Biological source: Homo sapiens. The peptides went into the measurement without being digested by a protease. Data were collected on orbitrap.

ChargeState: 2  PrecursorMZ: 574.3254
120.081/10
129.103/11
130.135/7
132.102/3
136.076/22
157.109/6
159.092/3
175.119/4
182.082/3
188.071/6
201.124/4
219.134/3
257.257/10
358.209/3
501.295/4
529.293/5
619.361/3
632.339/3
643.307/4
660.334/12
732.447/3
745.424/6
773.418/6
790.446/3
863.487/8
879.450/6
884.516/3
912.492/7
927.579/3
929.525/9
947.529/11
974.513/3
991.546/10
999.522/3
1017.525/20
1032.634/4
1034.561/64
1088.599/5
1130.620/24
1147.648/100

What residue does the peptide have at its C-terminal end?
L/I = leucine or isoleucine.

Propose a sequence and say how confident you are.
1) RQMIMIRSI [very high]

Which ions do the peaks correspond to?
y1 132.102, y2 219.134, y5 619.361, y6 732.447, y7 863.487, y8 991.546, b4 529.293, b5 660.334, b6 773.418, b7 929.525, y2-H2O 201.124, y3-NH3 358.209, y8-NH3 974.513, b5-NH3 643.307, b7-NH3 912.492, b8-NH3 999.522, a4 501.295, a5 632.339, a6 745.424, precursor 1147.648

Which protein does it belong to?
Cullin-4A (CUL4A, Q13619), residues 144 to 152 (other genes whose proteins hold it: 1).

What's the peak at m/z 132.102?
m/z 132.102 represents y1, namely the last residue (I), charge 1+.